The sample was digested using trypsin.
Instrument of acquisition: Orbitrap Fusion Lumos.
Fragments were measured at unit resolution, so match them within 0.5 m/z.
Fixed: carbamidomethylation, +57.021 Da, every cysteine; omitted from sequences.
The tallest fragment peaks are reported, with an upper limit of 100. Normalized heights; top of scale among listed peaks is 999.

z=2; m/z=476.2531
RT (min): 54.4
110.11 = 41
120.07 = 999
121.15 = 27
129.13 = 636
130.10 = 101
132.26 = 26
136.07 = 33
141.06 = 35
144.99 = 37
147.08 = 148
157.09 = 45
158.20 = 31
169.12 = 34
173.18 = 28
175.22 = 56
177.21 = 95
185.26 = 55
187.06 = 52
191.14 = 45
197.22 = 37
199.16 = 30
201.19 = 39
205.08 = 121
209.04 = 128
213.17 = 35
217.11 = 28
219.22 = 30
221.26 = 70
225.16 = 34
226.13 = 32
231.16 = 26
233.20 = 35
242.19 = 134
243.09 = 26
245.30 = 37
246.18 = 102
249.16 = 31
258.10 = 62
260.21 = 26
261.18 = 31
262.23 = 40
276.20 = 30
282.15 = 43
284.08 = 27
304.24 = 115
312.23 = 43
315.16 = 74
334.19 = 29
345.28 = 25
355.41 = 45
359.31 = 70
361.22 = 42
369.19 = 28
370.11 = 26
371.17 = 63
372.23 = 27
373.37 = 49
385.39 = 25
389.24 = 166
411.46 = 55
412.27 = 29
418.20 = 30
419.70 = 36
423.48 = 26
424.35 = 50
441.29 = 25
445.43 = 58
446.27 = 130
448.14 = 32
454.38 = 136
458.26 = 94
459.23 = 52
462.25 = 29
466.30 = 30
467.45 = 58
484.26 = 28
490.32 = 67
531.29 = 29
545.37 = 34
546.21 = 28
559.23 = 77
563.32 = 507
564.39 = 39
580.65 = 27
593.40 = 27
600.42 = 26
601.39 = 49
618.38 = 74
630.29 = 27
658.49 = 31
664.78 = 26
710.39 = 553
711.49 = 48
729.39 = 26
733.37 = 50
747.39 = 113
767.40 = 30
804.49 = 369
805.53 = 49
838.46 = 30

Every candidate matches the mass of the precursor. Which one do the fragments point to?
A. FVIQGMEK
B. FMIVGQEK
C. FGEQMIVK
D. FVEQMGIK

FGEQMIVK, labeled C. b and y ions matched to peaks: 5 for A, 5 for B, 12 for C and 5 for D.

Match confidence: firm
Assignments:
- 129.13: y1-H2O
- 147.08: y1
- 177.21: a2
- 187.06: b2-H2O
- 205.08: b2
- 246.18: y2
- 334.19: b3
- 359.31: y3
- 462.25: b4
- 490.32: y4
- 601.39: y5-NH3
- 618.38: y5
- 729.39: y6-H2O
- 747.39: y6
- 804.49: y7